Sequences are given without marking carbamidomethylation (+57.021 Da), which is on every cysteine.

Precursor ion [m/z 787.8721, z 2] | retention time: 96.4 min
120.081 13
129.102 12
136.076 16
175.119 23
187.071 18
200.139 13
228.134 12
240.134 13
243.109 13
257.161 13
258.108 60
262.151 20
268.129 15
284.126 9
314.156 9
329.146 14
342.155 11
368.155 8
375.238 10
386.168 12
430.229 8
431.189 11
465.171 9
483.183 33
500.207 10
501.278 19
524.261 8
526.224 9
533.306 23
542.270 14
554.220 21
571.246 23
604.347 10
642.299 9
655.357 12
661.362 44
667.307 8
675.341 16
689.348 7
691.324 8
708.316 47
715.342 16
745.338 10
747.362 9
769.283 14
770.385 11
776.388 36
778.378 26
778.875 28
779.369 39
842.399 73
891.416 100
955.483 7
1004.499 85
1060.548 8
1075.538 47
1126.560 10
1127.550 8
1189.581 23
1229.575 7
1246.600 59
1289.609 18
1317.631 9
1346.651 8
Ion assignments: 175.12: y1, 187.07: b2, 243.11: int AGN, 258.11: b3, 262.15: y2, 329.15: b4, 368.16: b5-H2O, 375.24: y3, 386.17: b5, 483.18: b6-NH3, 500.21: b6, 533.31: y5, 554.22: b7-NH3, 571.25: b7, 604.35: y6, 661.36: y7, 667.31: b8-NH3, 776.39: y8, 778.88: parent-H2O 2+, 779.37: parent-H2O 2+ 13C, 891.42: y9, 1004.50: y10, 1075.54: y11, 1189.58: y12, 1229.58: y13-NH3, 1246.60: y13, 1317.63: y14
Peptide candidates:
- ADAAGNALDDGAGTISR: 99%
PTMs: none
Chemical formula: C62H103N21O27
Calculated monoisotopic mass: 1573.7332 Da
Bonds covered: 14 of 16
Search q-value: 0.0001

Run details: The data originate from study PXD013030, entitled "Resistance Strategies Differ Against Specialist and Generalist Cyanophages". Sample details: organism: Synechococcus; treatment: uninfected. Proteolysis: trypsin. Setup: Q Exactive, HCD.